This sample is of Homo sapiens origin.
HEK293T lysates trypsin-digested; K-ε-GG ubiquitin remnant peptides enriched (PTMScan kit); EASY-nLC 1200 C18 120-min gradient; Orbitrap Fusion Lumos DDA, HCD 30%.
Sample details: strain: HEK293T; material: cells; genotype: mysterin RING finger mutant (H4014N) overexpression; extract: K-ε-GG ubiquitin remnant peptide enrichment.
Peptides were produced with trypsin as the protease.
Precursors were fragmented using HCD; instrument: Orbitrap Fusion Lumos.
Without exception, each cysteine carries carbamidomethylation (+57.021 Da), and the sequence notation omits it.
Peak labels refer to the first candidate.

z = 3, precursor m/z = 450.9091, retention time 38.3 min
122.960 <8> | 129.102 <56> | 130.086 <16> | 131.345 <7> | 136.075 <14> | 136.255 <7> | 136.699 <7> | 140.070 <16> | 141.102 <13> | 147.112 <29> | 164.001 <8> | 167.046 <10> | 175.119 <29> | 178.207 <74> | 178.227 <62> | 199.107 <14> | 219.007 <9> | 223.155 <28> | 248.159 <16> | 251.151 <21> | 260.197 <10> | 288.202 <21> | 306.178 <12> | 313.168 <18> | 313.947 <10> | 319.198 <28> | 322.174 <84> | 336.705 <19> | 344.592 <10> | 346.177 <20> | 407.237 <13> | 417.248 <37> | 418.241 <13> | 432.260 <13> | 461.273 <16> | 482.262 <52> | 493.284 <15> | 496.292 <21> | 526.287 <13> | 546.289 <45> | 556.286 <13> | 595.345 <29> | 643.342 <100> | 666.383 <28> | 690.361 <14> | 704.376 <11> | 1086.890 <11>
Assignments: 175.119 is y1; 288.202 is y2; 417.248 is y3; 546.289 is y4; 643.342 is y5; 322.174 is y5 2+; 251.151 is b2; 493.284 is b3; 313.168 is y5-H2O 2+; 690.361 is b5-H2O; 346.177 is b5-NH3 2+; 223.155 is a2
Suggested sequence: HIK[GG]TNPEELR [0.99]
Calculated mass: 1349.7052 Da
Precursor error: +0.2 ppm
Matched intensity: 39%
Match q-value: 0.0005
From protein: TELO2-interacting protein 1 homolog (TTI1, O43156)
Location: 545-554
Species: Homo sapiens
Order taken from the database: H1-I2, T4-N5